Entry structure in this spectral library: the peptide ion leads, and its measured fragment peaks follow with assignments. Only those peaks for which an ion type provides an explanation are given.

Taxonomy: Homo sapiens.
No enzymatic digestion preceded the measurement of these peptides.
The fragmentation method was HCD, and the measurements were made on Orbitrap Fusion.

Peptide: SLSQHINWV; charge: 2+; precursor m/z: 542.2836
- 84.044, 3.4 Q-NH3 immonium
- 86.096, 44.6 L/I immonium
- 87.055, 7.6 N immonium
- 110.071, 27.0 H immonium
- 118.086, 24.0 y1
- 159.092, 49.3 W immonium
- 173.129, 100.0 a2
- 201.124, 28.1 b2
- 223.156, 8.6 int(HI-CO)
- 251.151, 6.8 int(HI)
- 301.129, 3.8 int(NW)
- 304.166, 18.2 y2
- 335.146, 8.4 int(SQH-H2O)
- 353.157, 19.8 int(SQH)
- 365.193, 3.9 int(HIN)
- 418.209, 3.3 y3
- 442.226, 4.6 y7²⁺
- 466.240, 11.1 int(LSQH)
- 474.739, 4.6 b8-H2O²⁺
- 475.232, 9.2 b8-NH3²⁺
- 483.744, 30.6 b8²⁺
- 525.278, 8.5 a5
- 533.279, 14.8 prec-H2O²⁺
- 533.773, 24.2 prec-NH3²⁺
- 553.274, 10.9 b5
- 651.324, 3.5 y5-NH3
- 666.357, 15.1 b6
- 668.351, 3.6 y5
- 763.375, 5.1 b7-NH3
- 780.399, 43.6 b7
- 865.434, 4.5 y7-H2O
- 866.417, 11.5 y7-NH3
- 883.441, 35.4 y7
- 966.485, 20.1 b8
How sure: near certain

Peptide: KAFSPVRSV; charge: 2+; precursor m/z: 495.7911
- 84.080, 100.0 K-NH3 immonium
- 101.107, 6.6 a1
- 112.087, 2.6 R-NH3 immonium
- 120.080, 10.7 F immonium
- 157.097, 2.7 int(SP-CO)
- 169.133, 8.0 int(PV-CO)
- 182.129, 5.2 b2-H2O
- 183.112, 6.6 b2-NH3
- 185.092, 3.3 int(SP)
- 191.118, 3.0 int(AF-CO)
- 197.128, 5.7 int(PV)
- 200.139, 7.4 b2
- 219.112, 2.3 int(AF)
- 279.174, 2.9 y5²⁺
- 329.197, 4.3 b3-H2O
- 344.193, 5.0 y3-NH3
- 347.207, 3.0 b3
- 353.230, 2.0 int(PVR)
- 361.219, 3.4 y3
- 416.230, 2.9 b4-H2O
- 434.240, 2.8 b4
- 440.261, 2.0 int(SPVR)
- 460.288, 1.9 y4
- 486.786, 4.5 prec-H2O²⁺
- 487.278, 11.3 prec-NH3²⁺
- 540.314, 4.8 y5-NH3
- 557.341, 30.2 y5
- 627.347, 2.2 y6-NH3
- 644.372, 33.2 y6
- 773.429, 3.0 y7-H2O
- 791.440, 71.6 y7
- 844.467, 2.3 y8-H2O
- 862.478, 70.3 y8
How sure: near certain

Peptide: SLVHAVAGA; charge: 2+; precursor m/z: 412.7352
- 72.080, 20.2 V immonium
- 86.096, 27.7 L/I immonium
- 90.055, 84.7 y1
- 110.071, 69.6 H immonium
- 129.065, 24.9 y2-H2O
- 147.076, 100.0 y2
- 171.113, 2.9 int(AV)
- 173.128, 38.7 a2
- 181.108, 6.9 int(HA-CO)
- 201.123, 15.5 b2
- 209.103, 17.1 int(HA)
- 209.139, 5.0 int(VH-CO)
- 218.113, 23.4 y3
- 237.134, 16.5 int(VH)
- 308.172, 21.4 int(VHA)
- 339.701, 3.0 b7²⁺
- 368.211, 4.3 b8²⁺
- 379.209, 4.1 int(HAVA)
- 403.729, 3.2 prec-H2O²⁺
- 407.242, 2.5 int(VHAV)
- 409.256, 6.5 a4
- 421.255, 3.0 int(LVHA)
- 437.251, 21.6 b4
- 480.293, 9.4 a5
- 490.277, 3.4 b5-H2O
- 508.288, 38.4 b5
- 525.277, 3.2 y6
- 579.362, 4.9 a6
- 607.357, 50.1 b6
- 624.346, 17.2 y7
- 650.399, 2.8 a7
- 660.386, 2.5 b7-H2O
- 678.393, 61.6 b7
- 735.415, 32.8 b8
How sure: near certain

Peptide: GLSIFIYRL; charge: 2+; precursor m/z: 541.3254
- 86.096, 52.9 L/I immonium
- 112.087, 1.9 R-NH3 immonium
- 120.081, 16.8 F immonium
- 132.102, 3.6 y1
- 136.076, 10.7 Y immonium
- 143.118, 37.4 a2
- 171.113, 20.1 b2
- 173.129, 19.7 int(LS-CO)
- 201.124, 9.9 int(LS)
- 233.165, 9.5 int(IF-CO)
- 240.135, 12.9 b3-H2O
- 258.145, 13.9 b3
- 261.160, 5.3 int(IF)
- 271.177, 4.4 y2-NH3
- 288.204, 4.6 y2
- 343.235, 4.3 a4
- 348.192, 3.6 int(SIF)
- 353.219, 15.3 b4-H2O
- 371.230, 6.4 b4
- 412.756, 1.8 y6²⁺
- 434.241, 2.6 y3-NH3
- 451.267, 23.5 y3
- 456.272, 4.8 y7²⁺
- 466.772, 3.5 b8-H2O²⁺
- 475.778, 12.0 b8²⁺
- 490.304, 2.2 a5
- 500.288, 4.1 b5-H2O
- 518.299, 4.7 b5
- 532.320, 15.6 prec-H2O²⁺
- 564.352, 30.6 y4
- 580.327, 2.9 int(FIYR)
- 613.372, 2.2 b6-H2O
- 631.383, 3.2 b6
- 711.420, 100.0 y5
- 824.504, 14.1 y6
- 911.536, 37.7 y7
- 950.544, 3.2 b8
How sure: near certain

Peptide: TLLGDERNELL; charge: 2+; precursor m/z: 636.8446
- 102.055, 5.8 E immonium
- 132.102, 7.1 y1
- 187.144, 100.0 a2
- 215.139, 44.9 b2
- 245.186, 6.0 y2
- 328.223, 6.9 b3
- 450.233, 5.2 b8²⁺
- 514.754, 8.8 b9²⁺
- 529.239, 4.9 int(ERNE)
- 529.778, 17.8 y9²⁺
- 562.289, 4.4 b10-H2O²⁺
- 571.297, 38.1 b10²⁺
- 627.839, 3.9 prec-H2O²⁺
- 628.337, 5.3 prec-H2O²⁺ iso1
- 644.373, 6.4 y5
- 755.398, 3.7 y6-H2O
- 773.415, 33.8 y6
- 888.442, 9.1 y7
- 899.457, 4.5 b8
- 927.455, 10.7 y8-H2O
- 945.464, 64.7 y8
- 1000.505, 3.9 a9
- 1028.500, 22.1 b9
- 1058.547, 77.6 y9
- 1141.585, 5.6 b10
How sure: near certain